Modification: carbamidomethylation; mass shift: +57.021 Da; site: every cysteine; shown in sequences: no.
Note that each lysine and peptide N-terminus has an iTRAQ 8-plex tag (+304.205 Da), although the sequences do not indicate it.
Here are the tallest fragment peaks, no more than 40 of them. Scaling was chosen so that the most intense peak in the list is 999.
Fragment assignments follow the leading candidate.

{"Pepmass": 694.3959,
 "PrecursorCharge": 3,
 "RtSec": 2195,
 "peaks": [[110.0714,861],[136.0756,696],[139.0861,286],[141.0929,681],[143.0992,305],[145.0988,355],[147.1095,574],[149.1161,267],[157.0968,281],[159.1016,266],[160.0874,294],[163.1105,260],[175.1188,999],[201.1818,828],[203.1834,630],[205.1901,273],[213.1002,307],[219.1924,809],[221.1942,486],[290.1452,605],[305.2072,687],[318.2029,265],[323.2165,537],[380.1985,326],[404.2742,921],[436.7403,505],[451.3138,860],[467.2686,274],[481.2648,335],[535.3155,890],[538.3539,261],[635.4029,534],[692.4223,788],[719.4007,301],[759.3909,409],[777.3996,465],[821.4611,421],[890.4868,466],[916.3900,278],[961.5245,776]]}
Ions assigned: y1 +K 451.3138; y2 +S 538.3539; y3 +P 635.4029; y3^2 318.2029; y4 +G 692.4223; y5 +E 821.4611; b6 777.3996; b7 +L 890.4868; b8 +A 961.5245; b6-H2O 759.3909
Candidates:
1. EAGAGSLAISVEGPSK, probability 0.99
Mods: only the fixed ones; Monoisotopic mass: 2080.1626 Da; Mass error: +1.6 ppm; Share of listed intensity explained: 26%; Backbone bonds with an ion: 8 of 15

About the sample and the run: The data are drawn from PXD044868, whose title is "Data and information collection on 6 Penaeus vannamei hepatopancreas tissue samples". The specimen is from Penaeus vannamei. Sample conditions: material: hepatopancreas; treatment: white spot syndrome virus infection; time: 12 h post infection. The protease used was trypsin. Which instrument? Q Exactive HF.